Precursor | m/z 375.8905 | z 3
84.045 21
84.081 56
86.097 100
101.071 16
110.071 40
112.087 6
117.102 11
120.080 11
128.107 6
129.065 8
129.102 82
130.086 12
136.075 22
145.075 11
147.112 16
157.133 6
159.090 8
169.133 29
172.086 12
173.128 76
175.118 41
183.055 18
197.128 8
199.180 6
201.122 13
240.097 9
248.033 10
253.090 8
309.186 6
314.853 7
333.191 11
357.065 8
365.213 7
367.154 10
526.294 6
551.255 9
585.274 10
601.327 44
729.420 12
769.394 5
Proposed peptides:
#1 TVPVKPESLR	90%
Modified residues: none
Formula: C50H88N14O15
Precursor mass error: -5.0 ppm
Share of listed intensity explained: 48%
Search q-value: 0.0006
Taxon: Nitrospira moscoviensis
Matched peaks: 86.097 = L/I immonium | 173.128 = a2 | 84.081 = K-NH3 immonium | 601.327 = y5 | 175.118 = y1 | 84.045 = E-H2O immonium | 201.122 = b2 | 729.420 = y6 | 365.213 = y6++ | 112.087 = R-NH3 immonium | 309.186 = y8+++

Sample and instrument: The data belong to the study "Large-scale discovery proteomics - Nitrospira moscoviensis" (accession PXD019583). Biological source: Nitrospira moscoviensis. Digest: trypsin. Mass spectrometer used: Q Exactive.